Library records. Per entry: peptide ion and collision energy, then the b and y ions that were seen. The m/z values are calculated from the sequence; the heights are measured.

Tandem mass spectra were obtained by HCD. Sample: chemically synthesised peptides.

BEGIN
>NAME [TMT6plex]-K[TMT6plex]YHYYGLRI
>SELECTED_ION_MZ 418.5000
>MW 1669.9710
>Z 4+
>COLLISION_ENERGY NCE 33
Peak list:
mz=288.203 int=2 "y2"
mz=294.218 int=7 "b1^2"
mz=296.522 int=7 "b3^3"
mz=350.876 int=2 "b4^3"
mz=375.749 int=32 "b2^2"
mz=401.287 int=2 "y3"
mz=444.279 int=100 "b3^2"
mz=458.309 int=38 "y4"
mz=525.810 int=10 "b4^2"
mz=587.428 int=1 "b1"
mz=621.372 int=29 "y5"
mz=635.853 int=1 "b6^2"
mz=750.491 int=1 "b2"
mz=784.435 int=4 "y6"
END

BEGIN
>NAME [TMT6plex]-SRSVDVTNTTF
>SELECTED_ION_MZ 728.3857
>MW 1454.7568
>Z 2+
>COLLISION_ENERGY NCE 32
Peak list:
mz=166.086 int=15 "y1"
mz=267.134 int=36 "y2"
mz=317.202 int=2 "b1"
mz=368.182 int=4 "y3"
mz=387.719 int=90 "b5^2"
mz=437.253 int=11 "b6^2"
mz=473.303 int=3 "b2"
mz=482.225 int=2 "y4"
mz=487.777 int=20 "b7^2"
mz=544.799 int=88 "b8^2"
mz=560.335 int=2 "b3"
mz=583.272 int=2 "y5"
mz=595.322 int=100 "b9^2"
mz=645.846 int=85 "b10^2"
mz=659.404 int=4 "b4"
mz=682.341 int=3 "y6"
mz=774.431 int=55 "b5"
mz=873.499 int=17 "b6"
mz=974.547 int=22 "b7"
mz=1088.590 int=42 "b8"
mz=1139.569 int=2 "y10"
mz=1189.637 int=20 "b9"
mz=1290.685 int=4 "b10"
END

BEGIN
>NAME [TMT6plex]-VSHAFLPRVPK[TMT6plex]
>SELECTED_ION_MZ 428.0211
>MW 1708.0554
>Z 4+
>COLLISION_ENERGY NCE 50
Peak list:
mz=237.168 int=2 "y2^2"
mz=277.168 int=27 "b3^2"
mz=312.687 int=8 "b4^2"
mz=329.239 int=84 "b1"
mz=376.276 int=24 "y1"
mz=413.279 int=5 "y5^2"
mz=416.271 int=100 "b2"
mz=469.821 int=2 "y6^2"
mz=473.328 int=53 "y2"
mz=543.355 int=1 "y7^2"
mz=553.330 int=16 "b3"
mz=572.397 int=6 "y3"
mz=578.874 int=1 "y8^2"
mz=624.367 int=6 "b4"
mz=771.435 int=1 "b5"
END

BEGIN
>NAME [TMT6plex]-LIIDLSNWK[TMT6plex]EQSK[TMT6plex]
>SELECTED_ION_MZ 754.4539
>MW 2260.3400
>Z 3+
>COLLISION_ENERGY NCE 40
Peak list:
mz=343.254 int=100 "b1"
mz=376.276 int=25 "y1"
mz=456.338 int=55 "b2"
mz=463.308 int=28 "y2"
mz=539.337 int=10 "y5^2"
mz=569.422 int=22 "b3"
mz=591.366 int=25 "y3"
mz=632.377 int=11 "y6^2"
mz=684.449 int=80 "b4"
mz=689.398 int=5 "y7^2"
mz=720.409 int=34 "y4"
mz=732.914 int=10 "y8^2"
mz=771.476 int=5 "b9^2"
mz=789.456 int=19 "y9^2"
mz=797.533 int=16 "b5"
mz=835.998 int=5 "b10^2"
mz=846.970 int=7 "y10^2"
mz=884.565 int=12 "b6"
mz=903.512 int=13 "y11^2"
mz=960.054 int=10 "y12^2"
mz=998.608 int=12 "b7"
mz=1077.667 int=8 "y5"
mz=1184.688 int=4 "b8"
mz=1263.746 int=3 "y6"
mz=1377.789 int=4 "y7"
mz=1464.821 int=6 "y8"
END

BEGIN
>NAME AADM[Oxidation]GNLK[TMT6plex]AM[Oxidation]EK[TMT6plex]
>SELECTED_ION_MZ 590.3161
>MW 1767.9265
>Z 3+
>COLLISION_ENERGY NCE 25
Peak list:
mz=143.081 int=19 "b2"
mz=258.108 int=36 "b3"
mz=326.681 int=7 "y3^2"
mz=362.199 int=4 "y4^2"
mz=376.276 int=30 "y1"
mz=405.144 int=10 "b4"
mz=462.165 int=3 "b5"
mz=505.318 int=41 "y2"
mz=523.779 int=12 "b8^2"
mz=540.828 int=100 "y5^2"
mz=559.297 int=6 "b9^2"
mz=576.208 int=5 "b6"
mz=597.370 int=54 "y6^2"
END

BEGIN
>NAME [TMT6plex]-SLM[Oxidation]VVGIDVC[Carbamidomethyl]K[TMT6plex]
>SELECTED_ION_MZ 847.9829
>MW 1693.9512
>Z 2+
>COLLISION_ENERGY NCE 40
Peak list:
mz=317.202 int=100 "b1"
mz=376.276 int=55 "y1"
mz=430.286 int=81 "b2"
mz=536.306 int=55 "y2"
mz=577.322 int=28 "b3"
mz=635.375 int=55 "y3"
mz=676.390 int=10 "b4"
mz=750.402 int=26 "y4"
mz=775.459 int=5 "b5"
mz=832.480 int=4 "b6"
mz=863.486 int=6 "y5"
mz=920.507 int=32 "y6"
mz=1019.576 int=17 "y7"
mz=1060.591 int=2 "b8"
mz=1118.644 int=6 "y8"
END

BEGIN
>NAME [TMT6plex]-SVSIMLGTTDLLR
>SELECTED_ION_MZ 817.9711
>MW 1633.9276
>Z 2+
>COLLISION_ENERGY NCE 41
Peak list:
mz=175.119 int=100 "y1"
mz=288.203 int=15 "y2"
mz=317.202 int=59 "b1"
mz=401.287 int=73 "y3"
mz=416.271 int=26 "b2"
mz=503.303 int=66 "b3"
mz=516.314 int=5 "y4"
mz=616.387 int=48 "b4"
mz=718.409 int=5 "y6"
mz=747.427 int=56 "b5"
mz=775.431 int=13 "y7"
mz=860.511 int=20 "b6"
mz=888.515 int=12 "y8"
mz=917.533 int=14 "b7"
mz=1018.580 int=5 "b8"
mz=1019.555 int=16 "y9"
mz=1132.639 int=7 "y10"
mz=1219.672 int=16 "y11"
mz=1234.655 int=17 "b10"
mz=1318.740 int=9 "y12"
END

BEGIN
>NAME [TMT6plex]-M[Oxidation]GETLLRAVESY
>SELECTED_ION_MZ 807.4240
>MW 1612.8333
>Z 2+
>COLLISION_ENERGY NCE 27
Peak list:
mz=182.081 int=6 "y1"
mz=269.113 int=13 "y2"
mz=377.206 int=20 "b1"
mz=398.156 int=4 "y3"
mz=434.227 int=3 "b2"
mz=523.797 int=22 "b7^2"
mz=559.315 int=6 "b8^2"
mz=563.270 int=17 "b3"
mz=608.850 int=20 "b9^2"
mz=664.317 int=7 "b4"
mz=673.371 int=100 "b10^2"
mz=716.887 int=52 "b11^2"
mz=724.362 int=9 "y6"
mz=777.401 int=19 "b5"
mz=837.446 int=6 "y7"
mz=890.485 int=15 "b6"
mz=950.531 int=12 "y8"
mz=1051.578 int=31 "y9"
mz=1180.621 int=6 "y10"
mz=1237.642 int=43 "y11"
END

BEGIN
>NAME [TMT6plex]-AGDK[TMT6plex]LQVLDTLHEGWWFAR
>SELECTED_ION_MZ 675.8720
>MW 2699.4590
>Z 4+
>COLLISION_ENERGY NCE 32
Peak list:
mz=120.081 int=5 "F immonium"
mz=175.119 int=15 "y1"
mz=246.156 int=4 "y2"
mz=301.207 int=2 "b1"
mz=358.229 int=2 "b2"
mz=393.224 int=7 "y3"
mz=415.760 int=7 "b4^2"
mz=472.302 int=12 "b5^2"
mz=473.256 int=14 "b3"
mz=536.332 int=29 "b6^2"
mz=544.757 int=67 "y8^2"
mz=579.304 int=21 "y4"
mz=584.014 int=40 "b12^3"
mz=585.866 int=38 "b7^2"
mz=601.299 int=6 "y9^2"
mz=627.028 int=53 "b13^3"
mz=642.408 int=15 "b8^2"
mz=646.035 int=27 "b14^3"
mz=651.823 int=21 "y10^2"
mz=699.922 int=100 "b9^2"
mz=708.061 int=8 "b15^3"
mz=743.411 int=6 "y16^3"
mz=750.445 int=82 "b10^2"
mz=765.383 int=11 "y5"
mz=770.088 int=4 "b16^3"
mz=806.987 int=62 "b11^2"
mz=819.111 int=2 "b17^3"
mz=822.405 int=64 "y6"
mz=842.790 int=4 "b18^3"
mz=875.517 int=2 "b12^2"
mz=951.447 int=45 "y7"
mz=1088.506 int=19 "y8"
mz=1201.590 int=2 "y9"
END

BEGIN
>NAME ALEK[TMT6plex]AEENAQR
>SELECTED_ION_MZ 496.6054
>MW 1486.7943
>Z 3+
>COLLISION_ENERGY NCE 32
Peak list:
mz=175.119 int=27 "y1"
mz=185.128 int=38 "b2"
mz=303.178 int=12 "y2"
mz=374.215 int=16 "y3"
mz=488.258 int=29 "y4"
mz=587.823 int=65 "y8^2"
mz=617.300 int=57 "y5"
mz=652.344 int=100 "y9^2"
mz=746.343 int=38 "y6"
mz=817.380 int=40 "y7"
END

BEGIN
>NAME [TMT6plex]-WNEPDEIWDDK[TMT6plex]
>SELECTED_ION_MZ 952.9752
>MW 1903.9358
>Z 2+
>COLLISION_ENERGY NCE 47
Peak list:
mz=376.276 int=100 "y1"
mz=416.250 int=85 "b1"
mz=491.303 int=40 "y2"
mz=530.292 int=65 "b2"
mz=606.330 int=14 "y3"
mz=659.335 int=31 "b3"
mz=756.388 int=3 "b4"
mz=792.409 int=10 "y4"
mz=871.415 int=24 "b5"
mz=905.493 int=3 "y5"
mz=1000.457 int=8 "b6"
mz=1034.536 int=2 "y6"
END

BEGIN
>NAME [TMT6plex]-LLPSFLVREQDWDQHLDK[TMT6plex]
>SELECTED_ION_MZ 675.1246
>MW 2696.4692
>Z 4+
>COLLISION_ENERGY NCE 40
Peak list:
mz=343.254 int=57 "b1"
mz=371.226 int=23 "y4^2"
mz=376.276 int=85 "y1"
mz=456.338 int=58 "b2"
mz=491.303 int=98 "y2"
mz=553.391 int=1 "b3"
mz=578.376 int=5 "b8^2"
mz=585.809 int=4 "y7^2"
mz=604.387 int=99 "y3"
mz=640.423 int=15 "b4"
mz=642.898 int=4 "b9^2"
mz=698.704 int=1 "b15^3"
mz=706.927 int=7 "b10^2"
mz=741.446 int=16 "y4"
mz=764.440 int=71 "b11^2"
mz=787.492 int=22 "b5"
mz=857.480 int=6 "b12^2"
mz=869.504 int=3 "y5"
mz=900.576 int=10 "b6"
mz=914.993 int=100 "b13^2"
mz=956.000 int=1 "y13^2"
mz=979.023 int=29 "b14^2"
mz=984.531 int=2 "y6"
mz=999.644 int=6 "b7"
mz=1047.552 int=1 "b15^2"
mz=1121.576 int=6 "y16^2"
mz=1170.610 int=2 "y7"
mz=1828.979 int=1 "b13"
END